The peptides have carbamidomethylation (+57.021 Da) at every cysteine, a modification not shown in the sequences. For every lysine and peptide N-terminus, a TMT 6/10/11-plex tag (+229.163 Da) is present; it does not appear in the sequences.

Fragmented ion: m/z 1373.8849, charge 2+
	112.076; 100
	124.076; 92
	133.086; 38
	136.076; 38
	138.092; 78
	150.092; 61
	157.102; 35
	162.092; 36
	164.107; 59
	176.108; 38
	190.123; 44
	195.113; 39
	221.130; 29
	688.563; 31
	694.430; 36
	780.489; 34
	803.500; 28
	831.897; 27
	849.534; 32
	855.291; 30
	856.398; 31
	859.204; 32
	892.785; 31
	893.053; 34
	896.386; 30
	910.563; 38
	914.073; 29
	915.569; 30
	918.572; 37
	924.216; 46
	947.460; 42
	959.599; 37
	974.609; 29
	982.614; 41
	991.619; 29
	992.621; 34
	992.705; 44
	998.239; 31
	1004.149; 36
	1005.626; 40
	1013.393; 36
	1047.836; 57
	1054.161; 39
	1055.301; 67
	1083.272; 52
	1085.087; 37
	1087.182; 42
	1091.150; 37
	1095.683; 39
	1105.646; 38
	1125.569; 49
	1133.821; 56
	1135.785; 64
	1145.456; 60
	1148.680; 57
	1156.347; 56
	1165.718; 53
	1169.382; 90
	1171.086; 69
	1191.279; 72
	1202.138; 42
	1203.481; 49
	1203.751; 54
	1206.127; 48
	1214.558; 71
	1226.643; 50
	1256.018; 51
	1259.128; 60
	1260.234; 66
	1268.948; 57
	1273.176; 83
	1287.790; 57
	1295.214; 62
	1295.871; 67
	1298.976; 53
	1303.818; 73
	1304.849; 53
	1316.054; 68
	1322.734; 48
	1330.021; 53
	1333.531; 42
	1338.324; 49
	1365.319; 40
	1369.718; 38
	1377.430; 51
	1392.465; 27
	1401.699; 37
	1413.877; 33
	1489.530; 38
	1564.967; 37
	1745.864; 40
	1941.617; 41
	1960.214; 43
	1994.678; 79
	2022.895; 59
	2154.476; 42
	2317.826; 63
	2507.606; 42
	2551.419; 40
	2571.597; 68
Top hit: VTIAQGGVLPNIQAVLLPKK
How sure: 0.60
Could also be: none
Neutral mass: 2745.755 Da
Annotated peaks: 1148.68 b10-NH3 | 1165.72 b10

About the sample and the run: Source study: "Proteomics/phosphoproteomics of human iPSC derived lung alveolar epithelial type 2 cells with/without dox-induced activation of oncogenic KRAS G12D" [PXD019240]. The sample is from Homo sapiens. Tryptic digestion, TMT 10-plex labelling of eight samples, pooling, basic reversed-phase HPLC into 12 fractions; each fraction analysed directly for proteome and after phosphopeptide enrichment; HCD on Q Exactive HF-X; MaxQuant/Andromeda peak lists. Sample conditions: strain: iPSC line with NKX2-1 GFP and SFTPC tdTomato reporters; material: iPSC-derived alveolar epithelial type 2 cells; genotype: doxycycline-inducible KRAS G12D in AAVS1; extract: whole proteome; tmt mix: doxycycline vs vehicle. Protease: trypsin. The experiment used Q Exactive HF-X as its mass spectrometer. The software merged each recognised isotope cluster into one peak at charge 1.